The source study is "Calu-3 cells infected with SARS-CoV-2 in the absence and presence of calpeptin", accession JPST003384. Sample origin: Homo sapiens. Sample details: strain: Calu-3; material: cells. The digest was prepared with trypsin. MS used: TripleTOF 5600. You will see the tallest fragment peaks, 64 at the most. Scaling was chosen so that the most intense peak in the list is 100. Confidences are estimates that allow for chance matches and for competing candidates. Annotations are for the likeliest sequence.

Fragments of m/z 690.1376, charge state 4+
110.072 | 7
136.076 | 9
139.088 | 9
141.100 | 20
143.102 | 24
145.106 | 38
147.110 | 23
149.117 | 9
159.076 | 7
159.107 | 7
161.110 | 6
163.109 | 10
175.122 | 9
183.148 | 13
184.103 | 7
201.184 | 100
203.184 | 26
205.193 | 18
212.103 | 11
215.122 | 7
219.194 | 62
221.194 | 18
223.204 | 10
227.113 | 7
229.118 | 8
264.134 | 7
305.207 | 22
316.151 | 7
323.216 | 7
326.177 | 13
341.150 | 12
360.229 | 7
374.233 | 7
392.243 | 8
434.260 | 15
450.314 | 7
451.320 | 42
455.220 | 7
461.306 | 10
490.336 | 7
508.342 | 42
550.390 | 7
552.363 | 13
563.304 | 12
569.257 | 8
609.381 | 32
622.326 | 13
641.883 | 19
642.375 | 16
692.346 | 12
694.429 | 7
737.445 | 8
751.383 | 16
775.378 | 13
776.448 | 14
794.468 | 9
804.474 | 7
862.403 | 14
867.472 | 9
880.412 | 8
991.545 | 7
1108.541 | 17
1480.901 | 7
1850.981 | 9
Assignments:
m/z 392.243: b_1
m/z 451.320: y_1
m/z 508.342: y_2
m/z 569.257: int PIDEN
m/z 609.381: y_3
m/z 622.326: b_3
m/z 641.883: b_6++
m/z 737.445: y_4
m/z 751.383: b_4
m/z 776.448: y_5-H2O
m/z 794.468: y_5
m/z 804.474: b_9++
m/z 1850.981: b_11
Match: [iTRAQ8plex]-STEEVK[iTRAQ8plex]PIDENLGQTGK[iTRAQ8plex] 99%
Modified residues: an iTRAQ 8-plex tag on the N-terminus, an iTRAQ 8-plex tag on K6 and an iTRAQ 8-plex tag on K17 | Chemical formula: C98[13C]21H201N30[15N]3O40 | Monoisotopic mass: 2756.5324 Da | Precursor error: -4.0 ppm | Intensity explained: 24% | Cleavages seen: 11 of 16 | Measured neutral mass: 2756.521 Da | Stretches of unproven order: T2-E3, V5-K6, P7-D9, E10-N11